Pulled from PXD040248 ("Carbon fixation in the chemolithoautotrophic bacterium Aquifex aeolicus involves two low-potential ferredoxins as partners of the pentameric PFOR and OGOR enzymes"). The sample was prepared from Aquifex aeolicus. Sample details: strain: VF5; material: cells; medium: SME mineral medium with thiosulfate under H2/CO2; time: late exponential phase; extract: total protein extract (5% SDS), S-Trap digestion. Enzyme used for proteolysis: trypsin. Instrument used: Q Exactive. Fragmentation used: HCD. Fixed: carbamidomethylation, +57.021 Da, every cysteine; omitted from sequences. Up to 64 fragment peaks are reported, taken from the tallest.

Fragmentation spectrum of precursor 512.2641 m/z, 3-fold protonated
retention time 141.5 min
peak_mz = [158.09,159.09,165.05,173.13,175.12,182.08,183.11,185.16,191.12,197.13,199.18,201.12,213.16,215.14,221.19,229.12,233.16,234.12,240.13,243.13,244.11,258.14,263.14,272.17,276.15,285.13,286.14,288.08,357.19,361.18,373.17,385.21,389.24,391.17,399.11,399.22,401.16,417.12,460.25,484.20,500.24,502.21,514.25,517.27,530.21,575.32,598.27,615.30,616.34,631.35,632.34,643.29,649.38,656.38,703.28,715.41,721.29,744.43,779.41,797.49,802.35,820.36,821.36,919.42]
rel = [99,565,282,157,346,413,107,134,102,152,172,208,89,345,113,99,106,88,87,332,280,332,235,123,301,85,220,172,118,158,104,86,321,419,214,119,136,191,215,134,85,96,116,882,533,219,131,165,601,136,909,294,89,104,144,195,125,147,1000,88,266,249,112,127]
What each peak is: y2 276.15 | y3 389.24 | y4 575.32 | y5 632.34 | y6 779.41 | b2 243.13 | b5 530.21 | b6 643.29 | y2-H2O 258.14 | a2 215.14 | a5 502.21 | a6 615.30 | int. GDL 286.14 | int. DGD 288.08 | int. FGW 391.17 | int. GDLL 399.22 | int. DGDL 401.16 | int. EDGD 417.12 | Imm-W 159.09
Suggested sequence: IEDGDLLFGWIEK, probability 99%
Elemental formula: C72H107N15O22; Calculated mass: 1533.7715 Da; Precursor error: -0.7 ppm; Explained intensity: 45%; Cleavages seen: 8 of 12; Protein match: Heterodisulfide reductase subunit C (hdrC, O66717); Protein positions: 165-177; Observed mass: 1533.770 Da; Residues the ladder does not order: I1-E2, D3-D5, E12-K13
Probably mixed in: FHEGYSVVVGVGER, charge 3, m/z 512.26; its peaks: y1 175.12 | b2 285.13 | y3 361.18 | y4 460.25 | y5 517.27 | y6 616.34 | y7 715.41 | b6 721.29 | b7 820.36